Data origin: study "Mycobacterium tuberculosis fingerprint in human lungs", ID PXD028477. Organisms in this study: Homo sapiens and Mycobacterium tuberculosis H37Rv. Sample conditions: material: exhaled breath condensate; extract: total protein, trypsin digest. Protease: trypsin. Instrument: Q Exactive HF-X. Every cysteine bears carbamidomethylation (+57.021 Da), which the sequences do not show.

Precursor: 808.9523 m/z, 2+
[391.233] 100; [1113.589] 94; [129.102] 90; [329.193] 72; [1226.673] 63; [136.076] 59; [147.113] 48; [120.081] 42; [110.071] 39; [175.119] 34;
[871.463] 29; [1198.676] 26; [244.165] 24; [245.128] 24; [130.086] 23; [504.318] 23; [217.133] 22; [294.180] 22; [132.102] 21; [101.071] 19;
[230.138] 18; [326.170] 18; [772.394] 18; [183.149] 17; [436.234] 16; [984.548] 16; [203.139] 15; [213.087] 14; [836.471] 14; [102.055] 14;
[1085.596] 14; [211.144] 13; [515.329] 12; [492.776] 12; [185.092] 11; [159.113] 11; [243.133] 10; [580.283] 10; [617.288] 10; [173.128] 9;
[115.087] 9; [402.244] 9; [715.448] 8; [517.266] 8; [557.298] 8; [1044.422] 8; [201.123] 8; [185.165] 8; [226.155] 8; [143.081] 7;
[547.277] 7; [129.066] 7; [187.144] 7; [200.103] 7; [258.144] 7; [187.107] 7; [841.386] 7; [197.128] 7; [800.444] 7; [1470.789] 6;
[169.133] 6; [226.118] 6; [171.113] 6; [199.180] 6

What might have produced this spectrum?
#1 RVAESTQVLELPFK | 0.99

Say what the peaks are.
101.071 is Q immonium; 102.055 is E immonium; 120.081 is F immonium; 129.102 is y1-H2O; 130.086 is y1-NH3; 147.113 is y1; 294.180 is y2; 391.233 is y3; 436.234 is b8^2; 492.776 is b9^2; 504.318 is y4; 557.298 is b10^2; 772.394 is b7; 800.444 is prec-NH3^2; 871.463 is b8; 984.548 is b9; 1085.596 is a10; 1113.589 is b10; 1198.676 is a11; 1226.673 is b11; 1470.789 is b13

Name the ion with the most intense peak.
The signal at m/z 391.233 corresponds to y3, namely the last 3 residues (PFK), charge 1+.